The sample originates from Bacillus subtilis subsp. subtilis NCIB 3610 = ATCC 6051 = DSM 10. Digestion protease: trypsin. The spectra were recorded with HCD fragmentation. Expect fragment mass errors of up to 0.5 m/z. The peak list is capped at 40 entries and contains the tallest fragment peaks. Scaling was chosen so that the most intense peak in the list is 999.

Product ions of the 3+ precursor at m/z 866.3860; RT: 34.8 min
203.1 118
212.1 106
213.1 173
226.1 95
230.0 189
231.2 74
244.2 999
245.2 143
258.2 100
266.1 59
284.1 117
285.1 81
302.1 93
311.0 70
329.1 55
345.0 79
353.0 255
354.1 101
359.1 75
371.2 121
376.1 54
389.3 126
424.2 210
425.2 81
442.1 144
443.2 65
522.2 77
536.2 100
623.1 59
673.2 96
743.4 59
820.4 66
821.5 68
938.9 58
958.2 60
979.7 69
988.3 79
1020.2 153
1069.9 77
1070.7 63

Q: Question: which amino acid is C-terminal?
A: Lysine, K.

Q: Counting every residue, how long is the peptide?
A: Residue count: 22.

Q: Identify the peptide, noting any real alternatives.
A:
* ETASAVYM[Oxidation]ENDNADLHFHFNQK (confidence 99%)

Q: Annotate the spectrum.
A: 536.2 (y4), 673.2 (y5), 820.4 (y6), 743.4 (y12 2+), 938.9 (y15 2+), 1020.2 (y16 2+), 302.1 (b3), 258.2 (y2-NH3), 213.1 (b2-H2O), 284.1 (b3-H2O), 442.1 (b5-H2O), 203.1 (a2), 371.2 (y3-H2O or b4-H2O), 389.3 (y3 or b4)